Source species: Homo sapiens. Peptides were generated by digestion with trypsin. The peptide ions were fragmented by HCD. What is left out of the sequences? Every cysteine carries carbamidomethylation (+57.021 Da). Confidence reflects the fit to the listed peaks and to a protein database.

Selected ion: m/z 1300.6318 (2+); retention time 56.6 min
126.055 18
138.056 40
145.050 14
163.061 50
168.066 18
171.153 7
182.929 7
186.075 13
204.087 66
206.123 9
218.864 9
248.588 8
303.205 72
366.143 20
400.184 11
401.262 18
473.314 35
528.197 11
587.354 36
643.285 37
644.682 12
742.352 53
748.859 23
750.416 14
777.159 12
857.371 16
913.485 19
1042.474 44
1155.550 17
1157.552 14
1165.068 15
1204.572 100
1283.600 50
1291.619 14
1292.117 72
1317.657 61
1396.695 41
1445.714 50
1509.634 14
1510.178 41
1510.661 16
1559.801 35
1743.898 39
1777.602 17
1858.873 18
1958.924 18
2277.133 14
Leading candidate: AAEQGWVDGQLQLGSM(ox)YYNGIGVK
Probability correct: 0.99
Lower-ranked matches: nothing close
Modified residues: oxidation on M16 | Formula: C115H174N30O37S | Theoretical neutral mass: 2599.2377 Da | Intensity explained: 61% | Bonds covered: 14 of 23 | Source protein: Protein sel-1 homolog 1 (SEL1L, Q9UBV2) | Residues the ladder does not order: A1-E3, G5-W6, G9-Q10, G14-M16, G20-I21, G22-K24
Labelled peaks:
* 303.205 = y3
* 400.184 = b4
* 473.314 = y5
* 587.354 = y6
* 643.285 = b6
* 742.352 = b7
* 750.416 = y7
* 857.371 = b8
* 913.485 = y8
* 1042.474 = b10
* 1155.550 = b11
* 1165.068 = y21++
* 1204.572 = y11
* 1283.600 = b12
* 1291.619 = p-H2O++
* 1292.117 = p-NH3++
* 1317.657 = y12
* 1396.695 = b13
* 1445.714 = y13
* 1743.898 = y16
* 1858.873 = y17